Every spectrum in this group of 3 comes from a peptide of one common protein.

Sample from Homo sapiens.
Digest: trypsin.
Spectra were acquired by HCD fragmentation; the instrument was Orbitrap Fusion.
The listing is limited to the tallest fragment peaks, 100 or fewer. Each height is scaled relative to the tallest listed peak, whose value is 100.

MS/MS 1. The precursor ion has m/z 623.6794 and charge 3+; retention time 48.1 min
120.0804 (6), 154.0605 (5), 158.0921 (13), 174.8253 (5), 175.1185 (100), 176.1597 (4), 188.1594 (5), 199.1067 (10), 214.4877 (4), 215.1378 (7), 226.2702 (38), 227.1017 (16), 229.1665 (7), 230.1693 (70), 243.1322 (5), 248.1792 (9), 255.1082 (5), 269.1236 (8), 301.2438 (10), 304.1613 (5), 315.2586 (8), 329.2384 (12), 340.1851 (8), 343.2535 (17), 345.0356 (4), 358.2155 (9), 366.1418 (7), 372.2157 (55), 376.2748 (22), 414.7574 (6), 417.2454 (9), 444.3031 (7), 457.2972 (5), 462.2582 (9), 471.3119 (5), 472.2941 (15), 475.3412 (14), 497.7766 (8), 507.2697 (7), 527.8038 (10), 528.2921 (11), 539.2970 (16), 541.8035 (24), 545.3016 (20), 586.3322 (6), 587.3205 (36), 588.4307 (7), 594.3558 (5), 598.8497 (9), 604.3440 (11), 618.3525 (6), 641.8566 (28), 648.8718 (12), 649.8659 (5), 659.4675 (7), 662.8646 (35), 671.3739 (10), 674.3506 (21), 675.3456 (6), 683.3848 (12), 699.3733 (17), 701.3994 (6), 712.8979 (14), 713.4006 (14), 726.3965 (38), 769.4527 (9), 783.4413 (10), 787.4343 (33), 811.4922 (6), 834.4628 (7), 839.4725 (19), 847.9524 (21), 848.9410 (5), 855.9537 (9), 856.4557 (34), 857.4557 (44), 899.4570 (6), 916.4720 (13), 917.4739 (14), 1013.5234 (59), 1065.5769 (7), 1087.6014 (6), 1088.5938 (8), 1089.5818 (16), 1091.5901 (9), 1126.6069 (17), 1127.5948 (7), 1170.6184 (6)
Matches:
1. [TMT6plex]-IEDRLPELEQLER (confidence 0.99)
Assigned peaks: [(175.1185, "y1"), (230.1693, "cleaved tag"), (1013.5234, "y8"), (372.2157, "b4^2"), (726.3965, "b4-NH3"), (587.3205, "b3"), (662.8646, "b9^2"), (787.4343, "y6"), (641.8566, "y10^2"), (541.8035, "b7^2"), (674.3506, "y5"), (847.9524, "b12^2"), (545.3016, "y4"), (839.4725, "b5-NH3"), (1126.6069, "y9"), (699.3733, "y11^2"), (343.2535, "b1"), (227.1017, "internal PE"), (472.2941, "b2"), (917.4739, "y7+i"), (916.4720, "y7"), (158.0921, "y1-NH3"), (199.1067, "internal PE-CO"), (783.4413, "b11^2"), (417.2454, "y3"), (315.2586, "a1"), (340.1851, "internal LPE"), (444.3031, "a2"), (1065.5769, "b7-NH3"), (215.1378, "internal EL-CO"), (507.2697, "y8^2"), (899.4570, "y7-NH3"), (243.1322, "internal EL"), (304.1613, "y2")]

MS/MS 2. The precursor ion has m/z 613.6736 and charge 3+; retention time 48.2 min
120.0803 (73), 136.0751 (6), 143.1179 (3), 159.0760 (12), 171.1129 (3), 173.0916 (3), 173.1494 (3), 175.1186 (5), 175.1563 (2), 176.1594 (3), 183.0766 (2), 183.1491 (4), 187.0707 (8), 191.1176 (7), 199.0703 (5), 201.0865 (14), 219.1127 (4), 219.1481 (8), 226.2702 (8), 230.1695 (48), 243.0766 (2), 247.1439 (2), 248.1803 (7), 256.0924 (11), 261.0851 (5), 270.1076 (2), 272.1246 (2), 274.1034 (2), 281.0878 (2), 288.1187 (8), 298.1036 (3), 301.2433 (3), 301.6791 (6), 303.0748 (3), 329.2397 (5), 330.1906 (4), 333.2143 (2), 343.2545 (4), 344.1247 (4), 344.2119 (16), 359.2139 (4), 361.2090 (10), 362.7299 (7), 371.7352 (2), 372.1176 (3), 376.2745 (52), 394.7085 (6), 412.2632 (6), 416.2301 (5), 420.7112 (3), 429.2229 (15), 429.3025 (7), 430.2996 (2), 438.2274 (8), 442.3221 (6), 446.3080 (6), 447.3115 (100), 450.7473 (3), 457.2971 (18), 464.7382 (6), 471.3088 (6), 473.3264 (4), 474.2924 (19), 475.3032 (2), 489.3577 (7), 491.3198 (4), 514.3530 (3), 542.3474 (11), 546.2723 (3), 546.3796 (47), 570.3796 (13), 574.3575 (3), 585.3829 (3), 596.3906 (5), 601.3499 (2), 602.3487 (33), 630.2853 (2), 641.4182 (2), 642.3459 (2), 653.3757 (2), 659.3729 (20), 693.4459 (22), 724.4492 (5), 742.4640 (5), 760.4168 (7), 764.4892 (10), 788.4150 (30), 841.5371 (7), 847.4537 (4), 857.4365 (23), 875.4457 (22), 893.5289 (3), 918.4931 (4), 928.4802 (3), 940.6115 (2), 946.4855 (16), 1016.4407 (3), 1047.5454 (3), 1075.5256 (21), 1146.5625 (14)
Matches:
1. [TMT6plex]-MLQGESAEAFVAK[TMT6plex] (confidence 0.99)
Assigned peaks: [(447.3115, "y2"), (120.0803, "immonium F"), (376.2745, "y1"), (230.1695, "cleaved tag"), (546.3796, "y3"), (602.3487, "b3"), (788.4150, "b5"), (857.4365, "b6-H2O"), (875.4457, "b6"), (693.4459, "y4"), (1075.5256, "b8"), (659.3729, "b4"), (474.2924, "b2"), (946.4855, "b7"), (201.0865, "internal AE"), (1146.5625, "b9"), (159.0760, "internal SA"), (256.0924, "internal GES-H2O"), (361.2090, "b1"), (764.4892, "y5"), (187.0707, "internal GE"), (219.1481, "internal FV-CO"), (288.1187, "internal ESA"), (760.4168, "a5"), (191.1176, "internal AF-CO"), (429.3025, "y2-H2O"), (847.4537, "a6"), (918.4931, "a7"), (219.1127, "internal AF"), (173.0916, "internal AE-CO"), (893.5289, "y6"), (143.1179, "internal VA-CO"), (928.4802, "b7-H2O"), (574.3575, "a3"), (171.1129, "internal VA"), (270.1076, "internal ESA-H2O"), (247.1439, "internal FV"), (183.0766, "internal AE-H2O"), (274.1034, "internal GES"), (272.1246, "internal AEA"), (333.2143, "a1"), (642.3459, "b4-NH3")]

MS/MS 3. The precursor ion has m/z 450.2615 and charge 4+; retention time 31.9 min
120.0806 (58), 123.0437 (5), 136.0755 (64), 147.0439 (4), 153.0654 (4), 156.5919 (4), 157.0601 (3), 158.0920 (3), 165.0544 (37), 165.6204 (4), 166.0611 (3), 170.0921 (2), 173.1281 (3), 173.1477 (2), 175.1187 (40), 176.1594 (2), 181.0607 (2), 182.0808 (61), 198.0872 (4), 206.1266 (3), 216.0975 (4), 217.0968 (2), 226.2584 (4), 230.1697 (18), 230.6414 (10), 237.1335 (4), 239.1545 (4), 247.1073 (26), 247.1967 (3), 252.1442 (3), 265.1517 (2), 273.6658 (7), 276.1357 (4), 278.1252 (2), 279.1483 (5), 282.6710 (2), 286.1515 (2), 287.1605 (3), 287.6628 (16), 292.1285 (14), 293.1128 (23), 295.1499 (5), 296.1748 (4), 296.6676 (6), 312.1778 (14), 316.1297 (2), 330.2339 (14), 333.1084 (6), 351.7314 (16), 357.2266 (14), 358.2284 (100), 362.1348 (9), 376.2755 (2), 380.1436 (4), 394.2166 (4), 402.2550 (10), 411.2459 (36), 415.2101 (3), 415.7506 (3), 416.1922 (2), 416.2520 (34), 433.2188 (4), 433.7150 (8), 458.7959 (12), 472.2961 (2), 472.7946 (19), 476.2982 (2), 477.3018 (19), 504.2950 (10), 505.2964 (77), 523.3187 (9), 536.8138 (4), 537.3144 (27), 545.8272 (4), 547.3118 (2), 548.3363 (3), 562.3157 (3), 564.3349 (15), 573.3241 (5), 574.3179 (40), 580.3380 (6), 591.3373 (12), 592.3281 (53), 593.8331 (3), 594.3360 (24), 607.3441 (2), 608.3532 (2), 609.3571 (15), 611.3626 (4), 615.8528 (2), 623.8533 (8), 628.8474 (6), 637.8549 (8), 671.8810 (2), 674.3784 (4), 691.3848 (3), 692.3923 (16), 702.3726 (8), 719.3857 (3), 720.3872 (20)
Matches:
1. [TMT6plex]-K[TMT6plex]DEIENSIVHR (confidence 0.99)
Assigned peaks: [(175.1187, "y1"), (411.2459, "y3"), (416.2520, "b3^2"), (537.3144, "b5^2"), (594.3360, "b6^2"), (472.7946, "b4^2"), (230.1697, "cleaved tag"), (351.7314, "b2^2"), (312.1778, "y2"), (637.8549, "b7^2"), (628.8474, "b7-H2O^2"), (295.1499, "y2-NH3"), (611.3626, "y5"), (394.2166, "y3-NH3"), (156.5919, "y2^2"), (158.0920, "y1-NH3"), (206.1266, "y3^2")]

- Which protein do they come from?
  U3 small nucleolar RNA-associated protein 6 homolog (UTP6, Q9NYH9).

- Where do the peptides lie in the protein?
  IEDRLPELEQLER (9-21), KDEIENSIVHR (81-91), MLQGESAEAFVAK (576-588).

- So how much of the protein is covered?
  The covered part amounts to 37 of 597 residues (6%).